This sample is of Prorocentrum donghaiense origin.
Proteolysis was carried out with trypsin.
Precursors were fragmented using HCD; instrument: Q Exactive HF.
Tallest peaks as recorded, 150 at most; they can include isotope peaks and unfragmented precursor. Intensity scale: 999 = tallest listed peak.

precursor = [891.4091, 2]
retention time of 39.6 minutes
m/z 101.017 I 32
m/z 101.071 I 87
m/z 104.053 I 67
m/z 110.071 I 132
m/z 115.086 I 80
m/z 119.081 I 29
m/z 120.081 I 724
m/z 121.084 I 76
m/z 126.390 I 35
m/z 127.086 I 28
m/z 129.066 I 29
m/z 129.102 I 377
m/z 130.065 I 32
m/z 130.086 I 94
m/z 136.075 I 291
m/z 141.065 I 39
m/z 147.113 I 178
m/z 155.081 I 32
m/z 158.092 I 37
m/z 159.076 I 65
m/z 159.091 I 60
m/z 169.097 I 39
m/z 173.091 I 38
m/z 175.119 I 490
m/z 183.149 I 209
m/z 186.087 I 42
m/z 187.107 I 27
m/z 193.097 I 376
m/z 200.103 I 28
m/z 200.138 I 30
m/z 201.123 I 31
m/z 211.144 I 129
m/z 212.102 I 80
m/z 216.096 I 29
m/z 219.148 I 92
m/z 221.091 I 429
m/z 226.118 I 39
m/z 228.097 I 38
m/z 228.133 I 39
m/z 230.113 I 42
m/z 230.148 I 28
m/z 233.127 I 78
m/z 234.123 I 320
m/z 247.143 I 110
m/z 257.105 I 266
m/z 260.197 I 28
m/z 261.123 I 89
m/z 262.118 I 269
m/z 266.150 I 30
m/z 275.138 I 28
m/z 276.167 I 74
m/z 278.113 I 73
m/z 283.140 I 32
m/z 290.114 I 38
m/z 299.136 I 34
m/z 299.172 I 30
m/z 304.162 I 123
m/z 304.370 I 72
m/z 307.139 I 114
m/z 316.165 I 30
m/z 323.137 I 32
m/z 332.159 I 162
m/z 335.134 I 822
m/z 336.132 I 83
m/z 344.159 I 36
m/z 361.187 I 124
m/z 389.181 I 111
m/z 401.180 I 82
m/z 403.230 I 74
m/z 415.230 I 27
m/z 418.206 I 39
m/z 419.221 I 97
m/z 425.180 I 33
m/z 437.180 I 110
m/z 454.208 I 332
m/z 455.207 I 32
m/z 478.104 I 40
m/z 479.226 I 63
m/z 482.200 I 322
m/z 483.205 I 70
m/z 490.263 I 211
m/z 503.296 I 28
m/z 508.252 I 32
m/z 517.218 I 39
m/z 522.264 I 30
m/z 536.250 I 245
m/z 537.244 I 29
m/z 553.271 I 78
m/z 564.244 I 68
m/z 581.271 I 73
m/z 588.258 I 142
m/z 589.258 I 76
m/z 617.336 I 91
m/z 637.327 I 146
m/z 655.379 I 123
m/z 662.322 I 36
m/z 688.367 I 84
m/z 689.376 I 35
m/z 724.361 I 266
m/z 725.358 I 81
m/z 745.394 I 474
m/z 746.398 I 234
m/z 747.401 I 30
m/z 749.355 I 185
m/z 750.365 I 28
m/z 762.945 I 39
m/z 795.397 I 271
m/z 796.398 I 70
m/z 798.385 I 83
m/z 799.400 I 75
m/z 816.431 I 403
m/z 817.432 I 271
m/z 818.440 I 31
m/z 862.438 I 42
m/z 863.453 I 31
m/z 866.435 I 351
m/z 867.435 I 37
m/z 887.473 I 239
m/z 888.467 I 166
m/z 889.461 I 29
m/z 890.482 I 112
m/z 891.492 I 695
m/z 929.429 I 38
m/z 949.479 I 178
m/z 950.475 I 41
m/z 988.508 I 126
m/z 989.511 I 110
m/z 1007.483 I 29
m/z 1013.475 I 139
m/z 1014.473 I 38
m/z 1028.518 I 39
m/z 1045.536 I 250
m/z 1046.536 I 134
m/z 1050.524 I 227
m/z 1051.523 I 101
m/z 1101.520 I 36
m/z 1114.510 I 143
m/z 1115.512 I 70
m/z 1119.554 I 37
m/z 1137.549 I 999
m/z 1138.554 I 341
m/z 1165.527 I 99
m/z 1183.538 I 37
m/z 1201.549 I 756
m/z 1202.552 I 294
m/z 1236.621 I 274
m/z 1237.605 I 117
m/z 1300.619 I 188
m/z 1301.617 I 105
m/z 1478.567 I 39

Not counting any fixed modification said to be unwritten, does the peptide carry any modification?
Modified: yes (oxidation on M8).

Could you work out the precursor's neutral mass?
1780.804 Da, obtained as 2 × (m/z − 1.00728).

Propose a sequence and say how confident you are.
* GYNFVSTM[Oxidation]AASFSVER | firm, 99%

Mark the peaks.
175.119 = y1+, 304.162 = y2+, 403.230 = y3+, 490.263 = y4+, 637.327 = y5+, 724.361 = y6+, 795.397 = y7+, 866.435 = y8+, 1013.475 = y9+, 1114.510 = y10+, 1201.549 = y11+, 1300.619 = y12+, 221.091 = b2+, 335.134 = b3+, 482.200 = b4+, 581.271 = b5+, 158.092 = y1-NH3+, 1050.524 = y10-CH4SO+, 1137.549 = y11-CH4SO+, 1183.538 = y11-H2O+, 1236.621 = y12-CH4SO+, 564.244 = b5-NH3+, 193.097 = a2+, 307.139 = a3+, 454.208 = a4+, 141.065 = internal AS-H2O, 159.076 = internal AS, 169.097 = internal VS-H2O, 187.107 = internal VS, 212.102 = internal AAS-H2O, 219.148 = internal FV-CO, 230.113 = internal AAS, 234.123 = internal NF-CO, 247.143 = internal FV, 262.118 = internal NF, 278.113 = internal YN, 290.114 = internal M[Oxidation]AA, 361.187 = internal NFV, 425.180 = internal YNF, 104.053 = imm. M, 120.081 = imm. F, 136.075 = imm. Y, 121.084 = imm. F M+1, 455.207 = a4+ M+1, 483.205 = b4+ M+1, 725.358 = y6+ M+1, 796.398 = y7+ M+1, 867.435 = y8+ M+1, 1014.473 = y9+ M+1, 1051.523 = y10-CH4SO+ M+1, 1115.512 = y10+ M+1, 1138.554 = y11-CH4SO+ M+1, 1202.552 = y11+ M+1, 1301.617 = y12+ M+1

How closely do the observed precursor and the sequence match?
We calculate m/z 891.4118, so the error is -3.0 ppm.